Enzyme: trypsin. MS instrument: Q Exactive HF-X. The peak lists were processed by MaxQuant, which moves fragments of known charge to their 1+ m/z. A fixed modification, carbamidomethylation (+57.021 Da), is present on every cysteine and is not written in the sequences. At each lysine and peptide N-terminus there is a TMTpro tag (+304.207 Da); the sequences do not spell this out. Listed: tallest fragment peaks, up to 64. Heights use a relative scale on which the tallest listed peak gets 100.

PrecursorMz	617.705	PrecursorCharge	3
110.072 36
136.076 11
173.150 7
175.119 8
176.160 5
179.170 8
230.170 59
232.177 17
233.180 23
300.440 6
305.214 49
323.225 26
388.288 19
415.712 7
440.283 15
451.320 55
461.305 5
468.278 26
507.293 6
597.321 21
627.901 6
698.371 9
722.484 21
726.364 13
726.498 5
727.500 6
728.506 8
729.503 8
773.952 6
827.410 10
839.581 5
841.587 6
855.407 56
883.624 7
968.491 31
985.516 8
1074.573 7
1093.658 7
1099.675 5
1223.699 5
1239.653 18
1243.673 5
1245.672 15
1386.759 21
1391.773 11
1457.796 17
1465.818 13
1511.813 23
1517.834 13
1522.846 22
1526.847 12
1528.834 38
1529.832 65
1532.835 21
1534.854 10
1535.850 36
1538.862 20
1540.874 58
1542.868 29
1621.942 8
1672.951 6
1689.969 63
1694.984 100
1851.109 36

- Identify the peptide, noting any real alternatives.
  EYEELKK
Assignment confidence: 90%
Next best: YEEELKK (confidence 5%)
The order of two neighbouring residues is in doubt.

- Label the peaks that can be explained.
  136.076 is immonium Y; 305.214 is cleaved tag; 451.320 is y1; 597.321 is b2; 627.901 is y5 2+; 698.371 is a3; 726.364 is b3; 827.410 is a4; 855.407 is b4; 883.624 is y2; 968.491 is b5; 1851.109 is precursor

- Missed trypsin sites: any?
  1: after K6.

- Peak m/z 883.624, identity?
  Ion y2 is the peak at m/z 883.624: the last 2 residues (KK), charge 1+.

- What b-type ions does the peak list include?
  b2, b3, b4 and b5.

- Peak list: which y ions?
  y1, y2 and y5.